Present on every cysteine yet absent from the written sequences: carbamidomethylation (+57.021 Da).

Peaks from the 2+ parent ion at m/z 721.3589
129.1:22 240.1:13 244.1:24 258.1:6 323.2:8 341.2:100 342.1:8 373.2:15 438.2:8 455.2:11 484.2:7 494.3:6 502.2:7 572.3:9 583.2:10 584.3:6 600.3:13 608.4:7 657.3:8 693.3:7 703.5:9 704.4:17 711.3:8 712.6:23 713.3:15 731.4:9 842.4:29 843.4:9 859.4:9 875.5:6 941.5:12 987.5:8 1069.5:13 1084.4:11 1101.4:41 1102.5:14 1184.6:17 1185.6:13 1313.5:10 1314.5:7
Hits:
1) KEDQVMQQNPPK [confident]
Monoisotopic mass: 1440.7031 Da
Mass error: +0.1 ppm
Bonds covered: 10 of 11
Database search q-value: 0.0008
Protein match: Myosin-7 (MYH7, P12883)
Species: Homo sapiens
Measured neutral mass: 1440.703 Da
Cleavage: one end was not made by the enzyme
Order not shown by the fragments: P11-K12
Peak labels:
341.2	y3
1101.4	b9
842.4	y7
244.1	y2
712.6	precursor-H2O 2+
129.1	y1-H2O
1184.6	y10
373.2	b3
713.3	b6-H2O
1102.5	b9 iso1
600.3	b5
240.1	b2-H2O
1185.6	y10 iso1
1069.5	y9
941.5	y8
455.2	y4
1084.4	b9-NH3
1313.5	y11
583.2	b5-NH3 or y5
843.4	y7 iso1
731.4	b6
572.3	a5
859.4	b7
711.3	y6
323.2	y3-H2O
657.3	y11 2+
438.2	y4-NH3
987.5	b8
1314.5	y11 iso1
484.2	b4-NH3
693.3	y6-H2O
494.3	b8 2+
258.1	b2

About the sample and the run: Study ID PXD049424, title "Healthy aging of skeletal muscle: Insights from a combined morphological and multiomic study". Organism of origin: Homo sapiens. Experimental condition: material: skeletal muscle biopsy; clinical group: healthy (no neuromuscular disorder); extract: whole tissue protein lysate, tryptic digest. Proteolysis: trypsin. Acquisition details: instrument Orbitrap Fusion Lumos, fragmentation HCD. Fragment m/z values are accurate only to about 0.5.